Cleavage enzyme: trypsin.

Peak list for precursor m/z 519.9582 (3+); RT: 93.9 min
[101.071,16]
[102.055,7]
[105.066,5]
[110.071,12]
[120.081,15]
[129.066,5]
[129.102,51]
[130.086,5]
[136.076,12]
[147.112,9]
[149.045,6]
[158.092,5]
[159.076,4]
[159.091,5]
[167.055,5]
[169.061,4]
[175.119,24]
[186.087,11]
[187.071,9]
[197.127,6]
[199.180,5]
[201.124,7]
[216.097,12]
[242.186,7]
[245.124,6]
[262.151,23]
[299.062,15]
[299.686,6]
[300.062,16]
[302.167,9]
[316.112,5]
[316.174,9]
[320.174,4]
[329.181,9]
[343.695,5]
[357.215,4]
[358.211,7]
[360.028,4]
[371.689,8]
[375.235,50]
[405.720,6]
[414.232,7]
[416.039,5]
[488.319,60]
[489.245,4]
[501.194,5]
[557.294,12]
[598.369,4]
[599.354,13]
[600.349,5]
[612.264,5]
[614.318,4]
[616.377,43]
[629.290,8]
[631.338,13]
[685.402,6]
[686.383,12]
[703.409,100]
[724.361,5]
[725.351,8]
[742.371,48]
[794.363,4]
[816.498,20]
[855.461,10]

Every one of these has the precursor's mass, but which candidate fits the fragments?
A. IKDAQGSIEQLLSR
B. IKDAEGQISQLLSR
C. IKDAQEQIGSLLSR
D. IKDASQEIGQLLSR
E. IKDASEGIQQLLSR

IKDAEGQISQLLSR (B). Matched b and y ions per candidate: 7 for A, 14 for B, 6 for C, 7 for D and 7 for E.

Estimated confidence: very strong
Peak identities:
  175.119 y_1
  262.151 y_2
  375.235 y_3
  488.319 y_4
  616.377 y_5
  703.409 y_6
  816.498 y_7
  242.186 b_2
  357.215 b_3
  557.294 b_5
  614.318 b_6
  742.371 b_7
  371.689 b_7++
  855.461 b_8
  158.092 y_1-NH3
  245.124 y_2-NH3
  358.211 y_3-NH3
  598.369 y_5-H2O
  599.354 y_5-NH3
  299.686 y_5-H2O++
  685.402 y_6-H2O
  686.383 y_6-NH3
  343.695 y_6-NH3++
  724.361 b_7-H2O
  725.351 b_7-NH3
  159.076 int. DA-CO
  186.087 int. GQ
  187.071 int. DA
  201.124 int. IS
  216.097 int. SQ
  316.112 int. DAE
  329.181 int. QIS
  101.071 imm(Q)
  102.055 imm(E)